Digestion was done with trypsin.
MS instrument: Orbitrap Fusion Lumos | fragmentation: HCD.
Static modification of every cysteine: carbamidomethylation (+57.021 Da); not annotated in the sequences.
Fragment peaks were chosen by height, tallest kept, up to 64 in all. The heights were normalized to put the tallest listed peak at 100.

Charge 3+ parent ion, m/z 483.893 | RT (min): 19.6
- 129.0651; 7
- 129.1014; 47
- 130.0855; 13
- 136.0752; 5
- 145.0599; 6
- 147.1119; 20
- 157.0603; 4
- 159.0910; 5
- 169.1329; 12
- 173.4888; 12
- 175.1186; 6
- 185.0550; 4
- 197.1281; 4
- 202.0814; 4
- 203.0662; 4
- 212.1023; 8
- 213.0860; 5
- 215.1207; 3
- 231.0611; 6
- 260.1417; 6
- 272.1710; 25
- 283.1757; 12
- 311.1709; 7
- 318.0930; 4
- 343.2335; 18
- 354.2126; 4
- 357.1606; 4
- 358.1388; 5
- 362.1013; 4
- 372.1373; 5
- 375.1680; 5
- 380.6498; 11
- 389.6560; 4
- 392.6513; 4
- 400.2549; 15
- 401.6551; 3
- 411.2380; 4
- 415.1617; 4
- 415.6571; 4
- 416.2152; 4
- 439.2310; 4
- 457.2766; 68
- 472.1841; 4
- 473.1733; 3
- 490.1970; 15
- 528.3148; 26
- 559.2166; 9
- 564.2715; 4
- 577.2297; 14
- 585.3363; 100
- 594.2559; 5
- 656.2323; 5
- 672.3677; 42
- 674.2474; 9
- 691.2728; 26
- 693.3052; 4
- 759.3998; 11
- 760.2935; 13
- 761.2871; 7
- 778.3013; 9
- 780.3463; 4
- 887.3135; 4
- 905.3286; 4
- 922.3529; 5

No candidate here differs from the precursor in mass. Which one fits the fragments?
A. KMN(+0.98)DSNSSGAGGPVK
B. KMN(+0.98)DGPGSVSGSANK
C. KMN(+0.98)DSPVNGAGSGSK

A fits best. b and y ions matched in the spectrum: 16 for A, 4 for B and 5 for C.

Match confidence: almost certain, 98%
Interpreted peaks: 147.11 y1 +K | 343.23 y3 +PV | 400.25 y4 +G | 457.28 y5 +G | 528.31 y6 +A | 585.34 y7 +G | 672.37 y8 +S | 759.40 y9 +S | 260.14 b2 +KM | 375.17 b3 +N(+0.98) | 490.20 b4 +D | 577.23 b5 +S | 691.27 b6 +N | 778.30 b7 +S | 389.66 b7++ | 922.35 b9 +SG | 129.10 y1-H2O | 130.09 y1-NH3 | 357.16 b3-H2O | 358.14 b3-NH3 | 472.18 b4-H2O | 473.17 b4-NH3 | 559.22 b5-H2O | 674.25 b6-NH3 | 760.29 b7-H2O | 380.65 b7-H2O++ | 905.33 b9-NH3 | 129.07 GA internal | 145.06 SG internal | 169.13 PV-CO internal | 185.06 DS-H2O internal | 197.13 PV internal | 202.08 SN internal | 203.07 DS internal | 212.10 GGP internal | 231.06 N(+0.98)D internal | 311.17 GGPV internal | 318.09 N(+0.98)DS internal | 362.10 MN(+0.98)D internal